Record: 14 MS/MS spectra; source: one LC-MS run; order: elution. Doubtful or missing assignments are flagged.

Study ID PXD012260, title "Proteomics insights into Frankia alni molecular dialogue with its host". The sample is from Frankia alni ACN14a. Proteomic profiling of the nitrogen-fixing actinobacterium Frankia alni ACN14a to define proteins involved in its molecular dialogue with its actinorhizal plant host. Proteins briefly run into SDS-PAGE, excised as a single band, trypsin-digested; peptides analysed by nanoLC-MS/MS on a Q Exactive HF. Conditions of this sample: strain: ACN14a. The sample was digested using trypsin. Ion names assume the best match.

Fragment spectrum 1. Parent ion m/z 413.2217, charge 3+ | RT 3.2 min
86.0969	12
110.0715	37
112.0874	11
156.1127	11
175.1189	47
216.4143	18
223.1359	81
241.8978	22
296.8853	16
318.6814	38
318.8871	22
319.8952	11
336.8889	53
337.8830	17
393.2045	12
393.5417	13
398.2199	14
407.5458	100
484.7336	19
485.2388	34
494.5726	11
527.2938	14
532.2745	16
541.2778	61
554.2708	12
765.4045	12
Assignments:
immonium L/I	86.0969
immonium H	110.0715
immonium R-NH3	112.0874
y1	175.1189
y3 2+	223.1359
precursor-NH3 3+	407.5458
y7 2+	484.7336
b4	527.2938
b8 2+	532.2745
y8-NH3 2+	554.2708
Candidate: LREQHENRR (60%)

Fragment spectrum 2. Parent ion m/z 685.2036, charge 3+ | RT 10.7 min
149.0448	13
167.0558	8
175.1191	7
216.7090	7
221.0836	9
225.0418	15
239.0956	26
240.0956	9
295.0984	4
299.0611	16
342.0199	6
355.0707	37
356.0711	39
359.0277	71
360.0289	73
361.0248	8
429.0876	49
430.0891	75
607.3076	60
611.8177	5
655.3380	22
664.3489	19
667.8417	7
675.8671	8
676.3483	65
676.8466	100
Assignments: none made
Candidate: no reliable match

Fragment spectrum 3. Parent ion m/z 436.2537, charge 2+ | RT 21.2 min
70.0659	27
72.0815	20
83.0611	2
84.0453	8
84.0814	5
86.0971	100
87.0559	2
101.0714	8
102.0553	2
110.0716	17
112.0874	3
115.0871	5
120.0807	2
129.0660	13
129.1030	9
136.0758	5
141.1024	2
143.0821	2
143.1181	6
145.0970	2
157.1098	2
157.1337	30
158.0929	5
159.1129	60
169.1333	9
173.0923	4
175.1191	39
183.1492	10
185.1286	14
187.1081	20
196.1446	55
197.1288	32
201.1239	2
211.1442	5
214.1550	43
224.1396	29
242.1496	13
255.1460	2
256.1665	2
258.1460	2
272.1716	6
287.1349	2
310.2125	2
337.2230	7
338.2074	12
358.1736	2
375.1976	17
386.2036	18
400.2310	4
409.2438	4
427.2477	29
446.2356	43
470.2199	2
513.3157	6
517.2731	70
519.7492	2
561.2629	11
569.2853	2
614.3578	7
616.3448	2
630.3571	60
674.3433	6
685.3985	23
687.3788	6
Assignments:
immonium E-H2O	84.0453
immonium L/I	86.0971
a1	101.0714
immonium E	102.0553
immonium R-NH3	112.0874
int. AA-CO	115.0871
int. AA	143.0821
y1-H2O	157.1098
int. IA-CO	157.1337
y1-NH3	158.0929
y1	175.1191
int. IA	185.1286
a2	214.1550
b2-H2O	224.1396
b2	242.1496
int. IAA	256.1665
y2-NH3	287.1349
b3-H2O	337.2230
b3-NH3	338.2074
y3-NH3	358.1736
y3	375.1976
b4-NH3	409.2438
precursor-H2O 2+	427.2477
y4	446.2356
y5	517.2731
y6	630.3571
Candidate: QIIAAAER (90%)
Elemental formula: C37H66N12O12
Order not fixed by the main ion series: Q1-I2, A6-E7

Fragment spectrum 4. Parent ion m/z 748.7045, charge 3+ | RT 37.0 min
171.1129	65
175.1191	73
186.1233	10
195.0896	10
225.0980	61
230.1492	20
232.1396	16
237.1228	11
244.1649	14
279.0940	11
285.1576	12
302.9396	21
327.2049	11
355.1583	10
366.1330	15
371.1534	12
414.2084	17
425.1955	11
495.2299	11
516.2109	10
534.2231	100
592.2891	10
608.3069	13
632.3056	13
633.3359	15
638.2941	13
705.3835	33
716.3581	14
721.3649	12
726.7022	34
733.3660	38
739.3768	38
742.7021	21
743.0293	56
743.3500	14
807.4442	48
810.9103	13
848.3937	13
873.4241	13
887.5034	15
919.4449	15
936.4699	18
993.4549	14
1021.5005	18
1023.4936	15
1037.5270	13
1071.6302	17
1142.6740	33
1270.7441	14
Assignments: none made
Candidate: unidentified

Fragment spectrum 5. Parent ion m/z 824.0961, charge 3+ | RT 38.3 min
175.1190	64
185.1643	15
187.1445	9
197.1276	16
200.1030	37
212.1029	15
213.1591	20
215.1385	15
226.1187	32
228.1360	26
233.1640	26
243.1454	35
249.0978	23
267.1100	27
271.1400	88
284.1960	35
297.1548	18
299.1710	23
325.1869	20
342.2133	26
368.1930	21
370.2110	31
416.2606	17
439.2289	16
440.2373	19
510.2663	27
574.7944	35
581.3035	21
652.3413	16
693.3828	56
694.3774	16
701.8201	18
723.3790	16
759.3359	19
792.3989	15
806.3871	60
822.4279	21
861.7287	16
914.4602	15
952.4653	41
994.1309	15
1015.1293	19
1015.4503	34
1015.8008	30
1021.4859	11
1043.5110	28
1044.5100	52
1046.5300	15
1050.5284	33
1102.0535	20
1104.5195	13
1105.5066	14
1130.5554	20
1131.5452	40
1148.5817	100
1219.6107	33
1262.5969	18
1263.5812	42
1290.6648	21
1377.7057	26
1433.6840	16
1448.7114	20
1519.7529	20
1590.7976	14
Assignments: none made
Candidate: no reliable match

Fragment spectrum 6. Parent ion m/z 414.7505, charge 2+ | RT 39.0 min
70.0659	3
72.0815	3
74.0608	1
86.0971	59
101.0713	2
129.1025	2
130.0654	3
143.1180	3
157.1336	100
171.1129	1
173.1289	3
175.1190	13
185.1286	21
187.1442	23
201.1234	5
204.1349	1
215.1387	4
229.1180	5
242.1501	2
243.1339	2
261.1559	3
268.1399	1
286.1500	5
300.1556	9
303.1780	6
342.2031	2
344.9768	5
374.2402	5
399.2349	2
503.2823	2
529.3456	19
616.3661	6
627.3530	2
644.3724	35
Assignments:
immonium L/I	86.0971
immonium Q	101.0713
a2	157.1336
y1	175.1190
b2	185.1286
int. ID-CO	201.1234
int. ID	229.1180
int. LQ	242.1501
y2-NH3	286.1500
b3	300.1556
y2	303.1780
int. IDL	342.2031
y3-NH3	399.2349
y4	529.3456
y5	644.3724
Candidate: AIDLLQR (45%)

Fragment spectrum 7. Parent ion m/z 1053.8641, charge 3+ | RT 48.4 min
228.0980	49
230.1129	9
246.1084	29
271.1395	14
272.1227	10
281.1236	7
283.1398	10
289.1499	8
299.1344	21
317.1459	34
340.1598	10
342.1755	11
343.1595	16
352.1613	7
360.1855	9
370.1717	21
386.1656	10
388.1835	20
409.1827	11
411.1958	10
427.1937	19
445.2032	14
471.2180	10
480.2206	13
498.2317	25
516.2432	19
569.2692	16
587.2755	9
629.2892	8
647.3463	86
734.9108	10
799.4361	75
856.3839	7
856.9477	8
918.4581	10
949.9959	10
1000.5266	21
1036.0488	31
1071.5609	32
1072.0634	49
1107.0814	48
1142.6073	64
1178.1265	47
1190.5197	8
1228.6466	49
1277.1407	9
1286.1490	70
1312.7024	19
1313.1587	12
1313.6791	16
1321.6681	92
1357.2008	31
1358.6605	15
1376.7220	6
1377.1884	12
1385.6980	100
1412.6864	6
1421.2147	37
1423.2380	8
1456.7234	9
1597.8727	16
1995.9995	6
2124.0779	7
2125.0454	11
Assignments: none made
Candidate: not identified
Several fragments fit a peptide of similar m/z: SSAAAGAADTAAAAATSVDERPVVVGVDGSAGSLR, charge 3, m/z 1053.20; its peaks: b3 246.1084, b4 317.1459, b5 388.1835, b6 445.2032, b7 516.2432, b8 587.2755, y7 647.3463, y10 918.4581, y16 1597.8727

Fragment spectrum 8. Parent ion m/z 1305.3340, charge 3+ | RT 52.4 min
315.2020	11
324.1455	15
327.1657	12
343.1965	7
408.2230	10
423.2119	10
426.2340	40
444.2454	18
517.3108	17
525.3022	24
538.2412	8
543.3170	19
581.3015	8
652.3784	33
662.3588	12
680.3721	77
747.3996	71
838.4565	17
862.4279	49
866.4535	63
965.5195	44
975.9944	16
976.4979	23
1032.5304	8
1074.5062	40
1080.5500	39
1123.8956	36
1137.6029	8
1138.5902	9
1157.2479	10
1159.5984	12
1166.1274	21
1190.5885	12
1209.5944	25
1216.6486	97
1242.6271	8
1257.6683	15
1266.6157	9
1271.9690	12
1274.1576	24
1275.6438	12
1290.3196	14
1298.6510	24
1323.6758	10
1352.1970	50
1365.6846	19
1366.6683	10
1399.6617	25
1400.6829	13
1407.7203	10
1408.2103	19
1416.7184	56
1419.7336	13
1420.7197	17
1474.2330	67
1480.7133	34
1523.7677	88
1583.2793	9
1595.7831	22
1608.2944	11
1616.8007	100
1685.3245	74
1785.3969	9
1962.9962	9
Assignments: none made
Candidate: unassigned

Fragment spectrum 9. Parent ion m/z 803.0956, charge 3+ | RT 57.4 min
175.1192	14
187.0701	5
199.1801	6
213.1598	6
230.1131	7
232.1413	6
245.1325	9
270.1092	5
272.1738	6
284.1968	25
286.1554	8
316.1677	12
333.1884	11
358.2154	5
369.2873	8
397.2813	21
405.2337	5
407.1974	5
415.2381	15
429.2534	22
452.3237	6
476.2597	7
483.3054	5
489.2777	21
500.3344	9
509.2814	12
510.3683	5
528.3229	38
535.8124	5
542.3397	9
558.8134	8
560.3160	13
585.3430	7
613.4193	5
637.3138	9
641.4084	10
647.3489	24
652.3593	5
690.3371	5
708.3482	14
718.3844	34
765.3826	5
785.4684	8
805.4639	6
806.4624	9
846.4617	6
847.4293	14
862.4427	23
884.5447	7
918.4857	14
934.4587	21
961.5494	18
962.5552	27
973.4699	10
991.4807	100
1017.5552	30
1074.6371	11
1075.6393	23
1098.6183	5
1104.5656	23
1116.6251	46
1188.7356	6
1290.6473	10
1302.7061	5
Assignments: none made
Candidate: no confident match

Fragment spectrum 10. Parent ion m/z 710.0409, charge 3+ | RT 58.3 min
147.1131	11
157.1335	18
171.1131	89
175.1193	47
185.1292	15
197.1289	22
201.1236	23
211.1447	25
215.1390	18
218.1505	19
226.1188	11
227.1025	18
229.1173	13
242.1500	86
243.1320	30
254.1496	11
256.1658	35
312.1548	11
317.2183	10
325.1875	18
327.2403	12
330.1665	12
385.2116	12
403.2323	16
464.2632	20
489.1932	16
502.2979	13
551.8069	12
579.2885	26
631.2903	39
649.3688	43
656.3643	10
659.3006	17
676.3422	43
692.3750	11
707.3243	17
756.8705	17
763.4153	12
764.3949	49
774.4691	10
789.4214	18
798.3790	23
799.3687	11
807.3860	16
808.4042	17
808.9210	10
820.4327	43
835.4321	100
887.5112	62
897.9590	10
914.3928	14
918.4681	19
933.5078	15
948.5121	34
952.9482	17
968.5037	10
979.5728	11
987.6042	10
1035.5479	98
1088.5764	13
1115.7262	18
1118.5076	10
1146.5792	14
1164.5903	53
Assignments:
y1	175.1193
y4	579.2885
y5	676.3422
y6	789.4214
y7	918.4681
y9	1088.5764
Candidate: GAQEAGGLSVGLGIELPFEQR (90%)
Elemental formula: C93H150N26O31
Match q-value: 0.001
Order not fixed by the main ion series: G1-L12, G13-I14, F18-Q20

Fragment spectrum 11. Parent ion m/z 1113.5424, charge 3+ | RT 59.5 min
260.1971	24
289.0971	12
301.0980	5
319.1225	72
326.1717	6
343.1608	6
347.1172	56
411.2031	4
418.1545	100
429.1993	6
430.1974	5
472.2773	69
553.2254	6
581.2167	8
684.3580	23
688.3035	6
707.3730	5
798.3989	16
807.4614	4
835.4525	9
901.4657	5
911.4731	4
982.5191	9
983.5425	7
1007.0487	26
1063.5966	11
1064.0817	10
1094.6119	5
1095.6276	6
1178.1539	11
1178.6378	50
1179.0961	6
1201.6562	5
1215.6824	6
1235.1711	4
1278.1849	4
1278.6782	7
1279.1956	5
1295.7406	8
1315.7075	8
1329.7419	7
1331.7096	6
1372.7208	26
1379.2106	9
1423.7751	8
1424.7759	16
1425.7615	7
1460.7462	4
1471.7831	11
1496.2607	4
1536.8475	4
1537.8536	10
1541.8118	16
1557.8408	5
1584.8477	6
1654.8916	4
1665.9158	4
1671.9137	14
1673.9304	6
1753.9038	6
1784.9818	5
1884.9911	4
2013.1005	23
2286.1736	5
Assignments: none made
Candidate: no confident match

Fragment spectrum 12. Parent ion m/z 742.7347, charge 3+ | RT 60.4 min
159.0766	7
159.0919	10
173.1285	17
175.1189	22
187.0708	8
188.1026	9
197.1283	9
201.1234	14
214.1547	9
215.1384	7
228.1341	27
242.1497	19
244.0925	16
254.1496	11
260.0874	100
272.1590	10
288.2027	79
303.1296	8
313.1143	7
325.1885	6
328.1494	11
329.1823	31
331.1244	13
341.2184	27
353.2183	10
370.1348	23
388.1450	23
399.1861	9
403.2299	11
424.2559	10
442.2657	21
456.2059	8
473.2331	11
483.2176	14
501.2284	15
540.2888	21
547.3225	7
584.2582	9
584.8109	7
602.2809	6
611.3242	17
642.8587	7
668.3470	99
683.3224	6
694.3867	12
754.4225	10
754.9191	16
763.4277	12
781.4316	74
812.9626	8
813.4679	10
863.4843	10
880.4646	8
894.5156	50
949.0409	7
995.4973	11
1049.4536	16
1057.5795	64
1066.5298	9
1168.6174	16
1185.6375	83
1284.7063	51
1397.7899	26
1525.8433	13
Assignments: none made
Candidate: unidentified

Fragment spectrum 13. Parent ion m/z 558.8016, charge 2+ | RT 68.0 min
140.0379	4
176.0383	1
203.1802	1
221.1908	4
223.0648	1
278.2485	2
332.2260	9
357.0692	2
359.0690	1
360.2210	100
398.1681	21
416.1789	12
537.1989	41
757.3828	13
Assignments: none made
Candidate: none found

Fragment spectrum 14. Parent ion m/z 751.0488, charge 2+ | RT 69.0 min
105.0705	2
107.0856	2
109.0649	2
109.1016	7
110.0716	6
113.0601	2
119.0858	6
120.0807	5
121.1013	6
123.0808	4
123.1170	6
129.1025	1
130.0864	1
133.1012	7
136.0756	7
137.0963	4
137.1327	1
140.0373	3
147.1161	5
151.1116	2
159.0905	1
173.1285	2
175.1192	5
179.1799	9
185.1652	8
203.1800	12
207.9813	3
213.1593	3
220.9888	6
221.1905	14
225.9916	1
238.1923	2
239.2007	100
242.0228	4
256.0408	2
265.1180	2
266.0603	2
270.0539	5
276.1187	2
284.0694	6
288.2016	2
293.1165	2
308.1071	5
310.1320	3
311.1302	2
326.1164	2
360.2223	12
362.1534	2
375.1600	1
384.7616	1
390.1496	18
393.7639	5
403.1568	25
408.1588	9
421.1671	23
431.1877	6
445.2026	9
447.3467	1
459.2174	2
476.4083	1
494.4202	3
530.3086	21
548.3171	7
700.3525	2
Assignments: none made
Candidate: no confident match